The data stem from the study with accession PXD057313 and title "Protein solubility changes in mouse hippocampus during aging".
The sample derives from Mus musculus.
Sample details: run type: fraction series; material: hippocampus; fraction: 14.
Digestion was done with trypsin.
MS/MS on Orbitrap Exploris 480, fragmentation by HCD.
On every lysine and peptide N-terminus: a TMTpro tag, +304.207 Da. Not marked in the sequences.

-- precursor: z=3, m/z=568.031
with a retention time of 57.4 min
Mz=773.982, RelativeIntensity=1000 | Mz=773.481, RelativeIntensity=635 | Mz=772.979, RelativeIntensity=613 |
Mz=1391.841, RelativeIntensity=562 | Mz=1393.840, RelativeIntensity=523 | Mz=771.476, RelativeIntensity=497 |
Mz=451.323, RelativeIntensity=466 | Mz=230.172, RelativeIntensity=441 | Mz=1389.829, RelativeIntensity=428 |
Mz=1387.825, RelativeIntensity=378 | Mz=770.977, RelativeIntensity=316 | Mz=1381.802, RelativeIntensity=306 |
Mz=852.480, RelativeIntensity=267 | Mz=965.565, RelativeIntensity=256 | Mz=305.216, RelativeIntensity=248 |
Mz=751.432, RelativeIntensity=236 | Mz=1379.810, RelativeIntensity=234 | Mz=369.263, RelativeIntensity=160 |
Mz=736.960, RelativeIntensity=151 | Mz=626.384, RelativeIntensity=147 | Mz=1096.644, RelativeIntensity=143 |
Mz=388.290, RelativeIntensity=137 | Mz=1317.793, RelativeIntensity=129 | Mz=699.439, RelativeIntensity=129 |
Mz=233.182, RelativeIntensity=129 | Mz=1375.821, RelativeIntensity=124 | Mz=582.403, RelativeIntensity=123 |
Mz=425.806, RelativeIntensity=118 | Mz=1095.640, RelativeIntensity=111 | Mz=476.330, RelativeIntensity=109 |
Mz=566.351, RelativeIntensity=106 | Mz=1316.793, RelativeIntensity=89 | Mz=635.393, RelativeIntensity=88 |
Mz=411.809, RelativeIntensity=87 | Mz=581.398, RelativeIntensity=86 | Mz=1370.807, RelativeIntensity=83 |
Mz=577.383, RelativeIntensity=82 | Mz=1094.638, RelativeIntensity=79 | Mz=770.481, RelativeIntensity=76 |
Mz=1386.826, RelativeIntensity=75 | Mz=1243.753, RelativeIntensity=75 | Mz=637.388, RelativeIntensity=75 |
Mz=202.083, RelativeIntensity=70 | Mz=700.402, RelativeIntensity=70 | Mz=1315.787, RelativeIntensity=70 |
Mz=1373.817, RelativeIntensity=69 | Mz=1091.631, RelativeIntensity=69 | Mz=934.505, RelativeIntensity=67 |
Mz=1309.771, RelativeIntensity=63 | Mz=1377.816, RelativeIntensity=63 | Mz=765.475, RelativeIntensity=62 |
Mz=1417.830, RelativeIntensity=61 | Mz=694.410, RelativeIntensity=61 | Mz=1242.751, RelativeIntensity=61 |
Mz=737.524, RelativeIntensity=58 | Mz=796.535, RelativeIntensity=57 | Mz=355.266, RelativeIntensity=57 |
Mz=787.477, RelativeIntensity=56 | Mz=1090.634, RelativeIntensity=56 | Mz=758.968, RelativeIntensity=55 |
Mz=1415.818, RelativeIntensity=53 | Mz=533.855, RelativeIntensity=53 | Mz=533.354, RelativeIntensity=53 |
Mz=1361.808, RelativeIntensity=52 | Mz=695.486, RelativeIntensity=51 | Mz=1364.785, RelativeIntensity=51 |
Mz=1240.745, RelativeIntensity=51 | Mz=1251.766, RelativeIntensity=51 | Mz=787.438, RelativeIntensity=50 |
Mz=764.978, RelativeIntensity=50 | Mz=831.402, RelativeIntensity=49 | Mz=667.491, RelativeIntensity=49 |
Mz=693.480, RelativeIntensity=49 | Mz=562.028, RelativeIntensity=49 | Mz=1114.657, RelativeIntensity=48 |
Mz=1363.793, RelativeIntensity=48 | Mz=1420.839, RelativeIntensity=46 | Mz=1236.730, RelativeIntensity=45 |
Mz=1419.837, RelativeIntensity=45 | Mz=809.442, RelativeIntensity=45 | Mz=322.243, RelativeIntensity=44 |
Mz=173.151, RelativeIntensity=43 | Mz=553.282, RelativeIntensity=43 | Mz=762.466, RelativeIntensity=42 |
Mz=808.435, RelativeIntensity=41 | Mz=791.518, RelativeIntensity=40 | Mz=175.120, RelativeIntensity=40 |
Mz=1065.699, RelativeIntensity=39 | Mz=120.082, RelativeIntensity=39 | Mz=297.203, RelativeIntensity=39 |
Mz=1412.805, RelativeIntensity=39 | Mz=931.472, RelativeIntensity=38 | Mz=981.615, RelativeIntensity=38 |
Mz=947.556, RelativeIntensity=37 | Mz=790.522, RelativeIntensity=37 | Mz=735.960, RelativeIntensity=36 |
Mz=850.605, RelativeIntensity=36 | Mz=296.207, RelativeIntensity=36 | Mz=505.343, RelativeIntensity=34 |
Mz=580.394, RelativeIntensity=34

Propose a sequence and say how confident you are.
KLTGGADK
Probability correct: 99%

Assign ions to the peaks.
451.323 = y1, 852.480 = y6, 965.565 = y7, 305.216 = cleaved tag, 751.432 = y5, 369.263 = b1²⁺, 626.384 = b7²⁺, 425.806 = b2²⁺, 476.330 = b3²⁺, 566.351 = y2, 637.388 = y3, 694.410 = y4, 737.524 = b1, 533.855 = b5²⁺ iso1, 533.354 = b5²⁺, 1251.766 = b7, 562.028 = p-H2O³⁺, 1065.699 = b5, 947.556 = y7-H2O, 850.605 = b2